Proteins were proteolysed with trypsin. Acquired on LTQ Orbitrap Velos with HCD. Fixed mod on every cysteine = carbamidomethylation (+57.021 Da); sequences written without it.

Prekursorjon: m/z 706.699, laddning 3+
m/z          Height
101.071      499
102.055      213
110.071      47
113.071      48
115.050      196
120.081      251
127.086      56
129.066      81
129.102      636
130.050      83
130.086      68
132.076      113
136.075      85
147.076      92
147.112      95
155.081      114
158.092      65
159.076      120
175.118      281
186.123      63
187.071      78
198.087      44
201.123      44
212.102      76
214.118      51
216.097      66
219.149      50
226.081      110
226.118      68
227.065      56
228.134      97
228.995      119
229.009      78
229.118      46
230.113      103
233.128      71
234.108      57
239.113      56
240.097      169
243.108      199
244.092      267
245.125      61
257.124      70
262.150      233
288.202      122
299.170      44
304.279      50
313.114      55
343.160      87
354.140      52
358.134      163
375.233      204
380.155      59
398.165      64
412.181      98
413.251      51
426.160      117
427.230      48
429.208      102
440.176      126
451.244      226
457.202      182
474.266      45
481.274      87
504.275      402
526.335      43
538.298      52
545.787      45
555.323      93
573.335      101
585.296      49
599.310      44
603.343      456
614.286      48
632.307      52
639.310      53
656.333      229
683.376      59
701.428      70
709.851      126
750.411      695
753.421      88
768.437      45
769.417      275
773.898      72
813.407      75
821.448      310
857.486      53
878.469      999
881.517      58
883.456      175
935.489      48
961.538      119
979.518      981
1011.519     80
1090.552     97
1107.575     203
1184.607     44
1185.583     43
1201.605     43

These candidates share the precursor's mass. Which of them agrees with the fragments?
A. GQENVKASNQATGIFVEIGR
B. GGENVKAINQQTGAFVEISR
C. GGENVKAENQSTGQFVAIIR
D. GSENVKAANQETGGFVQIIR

Option B. Matched fragment ions of the b and y series: 4 for A, 19 for B, 8 for C and 2 for D.

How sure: near certain
Interpreted peaks: 101.071 (imm. Q), 102.055 (imm. E), 115.050 (b(2)), 120.081 (imm. F), 129.066 (internal GA), 158.092 (y(1)-NH3), 159.076 (internal TG), 175.118 (y(1)), 186.123 (internal NV-CO), 187.071 (internal GE), 201.123 (internal IS), 212.102 (internal QT-H2O), 214.118 (internal NV), 216.097 (a(3)), 226.081 (b(3)-H2O), 228.134 (internal IN), 229.118 (internal VE), 230.113 (internal QT), 243.108 (internal NQ), 244.092 (b(3)), 245.125 (y(2)-NH3), 257.124 (internal QQ), 262.150 (y(2)), 299.170 (internal AIN), 343.160 (internal ENV), 358.134 (b(4)), 375.233 (y(3)), 413.251 (internal NVKA), 427.230 (internal AINQ), 429.208 (a(5)), 440.176 (b(5)-NH3), 457.202 (b(5)), 504.275 (y(4)), 585.296 (b(6)), 603.343 (y(5)), 639.310 (b(7)-NH3), 656.333 (b(7)), 750.411 (y(6)), 769.417 (b(8)), 821.448 (y(7)), 878.469 (y(8)), 883.456 (b(9)), 979.518 (y(9)), 1011.519 (b(10)), 1090.552 (y(10)-NH3), 1107.575 (y(10))